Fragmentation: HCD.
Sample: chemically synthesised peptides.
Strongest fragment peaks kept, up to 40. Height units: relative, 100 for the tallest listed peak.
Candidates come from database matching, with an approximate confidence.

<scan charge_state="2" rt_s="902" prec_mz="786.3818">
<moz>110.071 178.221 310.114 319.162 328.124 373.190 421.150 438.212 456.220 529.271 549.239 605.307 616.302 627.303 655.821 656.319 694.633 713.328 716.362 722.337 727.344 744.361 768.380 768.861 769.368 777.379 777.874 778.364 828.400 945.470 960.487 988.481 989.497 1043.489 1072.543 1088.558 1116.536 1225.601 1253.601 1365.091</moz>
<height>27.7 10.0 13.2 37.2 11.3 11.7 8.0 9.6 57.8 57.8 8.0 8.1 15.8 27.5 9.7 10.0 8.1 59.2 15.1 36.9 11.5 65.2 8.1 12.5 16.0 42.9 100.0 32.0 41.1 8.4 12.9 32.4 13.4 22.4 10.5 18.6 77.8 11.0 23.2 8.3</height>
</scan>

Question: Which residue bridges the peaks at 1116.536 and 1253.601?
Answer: A gap of 137.065 fits histidine (H), residue mass 137.059.

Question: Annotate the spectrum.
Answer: 319.162: y3 +GDK, 456.220: y4 +H, 828.400: y7 +PFQ, 1043.489: y9 +SQ, 529.271: b5, 616.302: b6 +S, 744.361: b7 +Q, 988.481: b9 +PF, 1116.536: b10 +Q, 1253.601: b11 +H, 627.303: b11^2, 655.821: b12^2 +G, 713.328: b13^2 +D, 438.212: y4-H2O, 727.344: b7-NH3, 960.487: a9, 1225.601: a11, 777.379: precursor-H2O^2, 777.874: precursor-NH3^2, 310.114: internal HGD, 110.071: immonium H, 656.319: b12^2 13C

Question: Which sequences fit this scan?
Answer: RVSADSQPFQHGDK
ID confidence: high, 99%